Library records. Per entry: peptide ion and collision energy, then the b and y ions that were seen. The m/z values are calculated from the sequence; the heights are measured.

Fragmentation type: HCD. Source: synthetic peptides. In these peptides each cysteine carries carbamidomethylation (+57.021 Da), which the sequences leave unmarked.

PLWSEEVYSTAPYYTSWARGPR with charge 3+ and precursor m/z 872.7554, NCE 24
  175.119: 10.1% "y(1)"
  211.144: 60.9% "b(2)"
  272.172: 9.7% "y(2)"
  397.223: 26.2% "b(3)"
  484.255: 14.0% "b(4)"
  677.339: 15.6% "y(11)^2"
  712.857: 18.0% "y(12)^2"
  742.341: 20.1% "b(6)"
  763.381: 25.6% "y(13)^2"
  806.897: 47.0% "y(14)^2"
  841.409: 23.5% "b(7)"
  888.429: 99.6% "y(15)^2"
  937.963: 41.2% "y(16)^2"
  1002.484: 49.1% "y(17)^2"
  1067.005: 42.0% "y(18)^2"
  1110.521: 76.9% "y(19)^2"
  1203.561: 100.0% "y(20)^2"
  1260.103: 23.6% "y(21)^2"

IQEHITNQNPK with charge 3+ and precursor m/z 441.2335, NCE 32
  147.113: 6.6% "y(1)"
  242.150: 6.8% "b(2)"
  244.166: 61.1% "y(2)"
  254.629: 1.1% "b(4)^2"
  358.208: 16.7% "y(3)"
  371.193: 3.6% "b(3)"
  476.254: 37.4% "y(8)^2"
  486.267: 8.0% "y(4)"
  508.251: 19.3% "b(4)"
  540.775: 6.3% "y(9)^2"
  600.310: 24.5% "y(5)"
  604.805: 13.2% "y(10)^2"
  621.336: 1.4% "b(5)"
  701.358: 100.0% "y(6)"
  722.383: 1.3% "b(6)"
  814.442: 49.2% "y(7)"
  951.501: 15.9% "y(8)"

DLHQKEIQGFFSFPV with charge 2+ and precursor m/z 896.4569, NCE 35
  118.086: 0.2% "y(1)"
  215.139: 100.0% "y(2)"
  229.118: 0.5% "b(2)"
  362.207: 8.7% "y(3)"
  366.177: 12.1% "b(3)"
  432.732: 0.8% "b(7)^2"
  494.236: 9.9% "b(4)"
  496.762: 0.9% "b(8)^2"
  525.272: 1.6% "b(9)^2"
  596.308: 0.5% "y(5)"
  598.807: 4.1% "b(10)^2"
  622.331: 3.4% "b(5)"
  649.843: 3.0% "y(11)^2"
  672.341: 1.2% "b(11)^2"
  715.857: 2.0% "b(12)^2"
  751.373: 4.6% "b(6)"
  789.391: 0.4% "b(13)^2"
  864.457: 6.0% "b(7)"
  992.516: 4.0% "b(8)"
  1049.537: 1.8% "b(9)"
  1196.606: 3.3% "b(10)"
  1343.674: 1.0% "b(11)"
  1430.706: 0.7% "b(12)"

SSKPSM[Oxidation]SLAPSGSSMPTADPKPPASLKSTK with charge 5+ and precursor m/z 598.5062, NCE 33
  147.113: 9.3% "y(1)"
  175.071: 5.1% "b(2)"
  248.160: 3.2% "y(2)"
  303.166: 5.0% "b(3)"
  317.647: 3.4% "b(6)^2"
  335.193: 11.7% "y(3)"
  361.163: 7.7% "b(7)^2"
  385.236: 13.0% "y(11)^3"
  416.250: 8.6% "y(8)^2"
  417.705: 6.3% "b(8)^2"
  447.258: 2.2% "y(13)^3"
  453.223: 6.8% "b(9)^2"
  463.287: 4.8% "y(4)"
  464.777: 100.0% "y(9)^2"
  513.291: 25.9% "y(15)^3"
  528.824: 2.9% "y(10)^2"
  545.266: 2.8% "b(11)^2"
  577.351: 46.5% "y(11)^2"
  634.286: 8.1% "b(6)"
  634.864: 2.3% "y(12)^2"
  670.383: 8.0% "y(13)^2"
  695.361: 29.0% "y(21)^3"
  720.906: 9.9% "y(14)^2"
  734.441: 2.4% "y(7)"
  769.433: 73.1% "y(15)^2"
  831.493: 15.4% "y(8)"
  834.403: 12.5% "b(8)"
  834.953: 6.2% "y(16)^2"
  878.469: 6.8% "y(17)^2"
  905.440: 20.6% "b(9)"
  921.985: 4.0% "y(18)^2"
  928.546: 68.6% "y(9)"
  950.496: 6.7% "y(19)^2"
  994.012: 8.4% "y(20)^2"
  1153.694: 18.4% "y(11)"

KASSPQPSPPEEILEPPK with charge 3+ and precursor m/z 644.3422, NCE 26
  147.113: 1.3% "y(1)"
  236.132: 0.8% "b(5)^2"
  244.166: 1.5% "y(2)"
  300.161: 7.2% "b(6)^2"
  341.218: 17.5% "y(3)"
  348.687: 4.0% "b(7)^2"
  374.203: 3.3% "b(4)"
  392.203: 10.2% "b(8)^2"
  440.730: 3.1% "b(9)^2"
  470.261: 2.2% "y(4)"
  471.256: 2.6% "b(5)"
  526.287: 3.6% "y(9)^2"
  553.777: 0.5% "b(11)^2"
  574.814: 100.0% "y(10)^2"
  599.315: 34.9% "b(6)"
  618.299: 3.1% "b(12)^2"
  666.856: 6.6% "y(12)^2"
  674.841: 2.5% "b(13)^2"
  696.429: 2.2% "y(6)"
  731.383: 1.1% "b(14)^2"
  783.400: 34.8% "b(8)"
  795.904: 0.8% "b(15)^2"
  825.472: 2.9% "y(7)"
  844.430: 1.6% "b(16)^2"
  880.452: 0.6% "b(9)"
  954.514: 2.8% "y(8)"
  1051.567: 15.8% "y(9)"
  1148.620: 30.1% "y(10)"
  1332.705: 3.9% "y(12)"

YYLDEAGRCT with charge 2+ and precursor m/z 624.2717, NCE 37
  120.066: 1.1% "y(1)"
  280.096: 10.0% "y(2)"
  327.134: 30.2% "b(2)"
  436.197: 2.5% "y(3)"
  440.218: 1.2% "b(3)"
  493.219: 20.2% "y(4)"
  555.245: 1.1% "b(4)"
  564.256: 44.9% "y(5)"
  693.298: 66.3% "y(6)"
  808.325: 82.5% "y(7)"
  921.409: 100.0% "y(8)"
  1084.473: 19.7% "y(9)"

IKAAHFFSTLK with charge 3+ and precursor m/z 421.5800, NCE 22
  147.113: 8.6% "y(1)"
  242.186: 5.2% "b(2)"
  260.197: 1.8% "y(2)"
  261.163: 8.5% "b(5)^2"
  313.223: 0.3% "b(3)"
  334.698: 4.2% "b(6)^2"
  361.245: 1.2% "y(3)"
  371.710: 6.3% "y(6)^2"
  408.232: 5.1% "b(7)^2"
  440.240: 15.7% "y(7)^2"
  448.277: 7.0% "y(4)"
  451.748: 1.1% "b(8)^2"
  475.758: 6.1% "y(8)^2"
  502.272: 6.9% "b(9)^2"
  511.277: 100.0% "y(9)^2"
  521.319: 8.8% "b(5)"
  558.814: 3.7% "b(10)^2"
  575.324: 88.2% "y(10)^2"
  595.345: 13.2% "y(5)"
  668.388: 0.8% "b(6)"
  742.413: 12.8% "y(6)"
  879.472: 1.8% "y(7)"
  950.509: 1.2% "y(8)"
  1003.536: 2.6% "b(9)"
  1021.547: 1.4% "y(9)"

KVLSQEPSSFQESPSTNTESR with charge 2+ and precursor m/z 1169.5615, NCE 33
  175.119: 10.0% "y(1)"
  228.171: 2.9% "b(2)"
  262.151: 25.9% "y(2)"
  341.255: 21.6% "b(3)"
  391.194: 4.6% "y(3)"
  428.287: 9.6% "b(4)"
  492.241: 8.5% "y(4)"
  556.345: 13.7% "b(5)"
  606.284: 14.9% "y(5)"
  685.388: 80.9% "b(6)"
  707.332: 16.6% "y(6)"
  782.441: 3.4% "b(7)"
  794.364: 11.8% "y(7)"
  827.371: 25.4% "y(15)^2"
  869.473: 8.8% "b(8)"
  891.417: 100.0% "y(8)"
  956.505: 8.5% "b(9)"
  978.449: 75.5% "y(9)"
  1055.980: 8.3% "y(19)^2"
  1103.573: 8.7% "b(10)"
  1105.514: 3.1% "y(20)^2"
  1107.491: 30.8% "y(10)"
  1231.632: 5.0% "b(11)"
  1235.550: 27.5% "y(11)"
  1360.674: 14.4% "b(12)"
  1382.618: 15.7% "y(12)"
  1447.706: 11.7% "b(13)"
  1469.650: 14.2% "y(13)"
  1556.682: 4.4% "y(14)"
  1653.735: 59.3% "y(15)"
  1782.778: 8.0% "y(16)"

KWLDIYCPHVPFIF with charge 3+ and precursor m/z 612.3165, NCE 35
  166.086: 100.0% "y(1)"
  279.170: 6.7% "y(2)"
  315.182: 3.8% "b(2)"
  428.266: 3.6% "b(3)"
  490.239: 0.8% "b(7)^2"
  523.292: 0.3% "y(4)"
  543.293: 4.1% "b(4)"
  607.295: 37.9% "b(9)^2"
  656.377: 4.0% "b(5)"
  656.829: 21.0% "b(10)^2"
  705.355: 3.8% "b(11)^2"
  778.890: 10.8% "b(12)^2"
  819.440: 2.0% "b(6)"
  835.432: 1.0% "b(13)^2"
  856.472: 0.2% "y(7)"
  979.471: 3.2% "b(7)"
  1016.502: 0.2% "y(8)"
  1076.523: 0.6% "b(8)"
  1213.582: 0.8% "b(9)"
  1312.651: 0.3% "b(10)"

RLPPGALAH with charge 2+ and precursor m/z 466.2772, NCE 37
  156.077: 100.0% "y(1)"
  227.114: 18.6% "y(2)"
  261.163: 0.8% "b(5)^2"
  270.192: 5.7% "b(2)"
  296.682: 1.0% "b(6)^2"
  331.685: 0.8% "y(7)^2"
  340.198: 2.6% "y(3)"
  367.245: 0.6% "b(3)"
  411.235: 0.6% "y(4)"
  468.257: 0.8% "y(5)"
  521.319: 9.8% "b(5)"
  565.309: 1.4% "y(6)"
  592.357: 30.1% "b(6)"
  662.362: 3.5% "y(7)"
  705.441: 17.1% "b(7)"
  775.446: 0.5% "y(8)"
  776.478: 15.6% "b(8)"